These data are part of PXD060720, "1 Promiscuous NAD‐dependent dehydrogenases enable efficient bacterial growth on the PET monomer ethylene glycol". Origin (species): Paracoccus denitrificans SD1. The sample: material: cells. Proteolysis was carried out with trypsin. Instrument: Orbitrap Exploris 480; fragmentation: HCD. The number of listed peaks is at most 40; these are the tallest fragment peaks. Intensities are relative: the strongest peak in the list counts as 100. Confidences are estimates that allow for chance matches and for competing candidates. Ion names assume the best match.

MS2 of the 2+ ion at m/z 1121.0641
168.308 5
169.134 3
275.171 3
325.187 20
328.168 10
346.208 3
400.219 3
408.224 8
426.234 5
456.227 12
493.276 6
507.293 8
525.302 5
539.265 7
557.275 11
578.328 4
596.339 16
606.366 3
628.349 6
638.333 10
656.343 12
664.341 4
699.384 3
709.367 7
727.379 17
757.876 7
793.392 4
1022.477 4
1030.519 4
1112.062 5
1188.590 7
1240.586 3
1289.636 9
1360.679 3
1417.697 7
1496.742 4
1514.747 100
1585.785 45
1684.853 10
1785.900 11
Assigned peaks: 275.171 = y3; 346.208 = y4; 493.276 = y5; 606.366 = y6; 1030.519 = y10; 1188.590 = y12; 1289.636 = y13; 1360.679 = y14; 1417.697 = y15; 1514.747 = y16; 757.876 = y16++; 1585.785 = y17; 793.392 = y17++; 1684.853 = y18; 1785.900 = y19; 328.168 = b3; 456.227 = b4; 557.275 = b5; 656.343 = b6; 727.379 = b7; 1496.742 = y16-H2O; 539.265 = b5-H2O; 638.333 = b6-H2O; 709.367 = b7-H2O; 628.349 = a6; 699.384 = a7; 1112.062 = parent-H2O++; 325.187 = internal PVQ; 400.219 = internal QTVA; 426.234 = internal PVQT; 525.302 = internal PVQTV; 596.339 = internal PVQTVA
Match: MPVQTVAPGATGTSSSYLFAGAK
Match confidence: firm
Mods: none
Theoretical neutral mass: 2240.1147 Da
Error: -0.5 ppm
Intensity explained: 91%
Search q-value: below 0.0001
Protein: Membrane protein insertase YidC (yidC, A1B0E4)
Location: 331-353
Taxon: Paracoccus denitrificans
Residues the ladder does not order: M1-V3, G12-T13, S14-Y17, G21-K23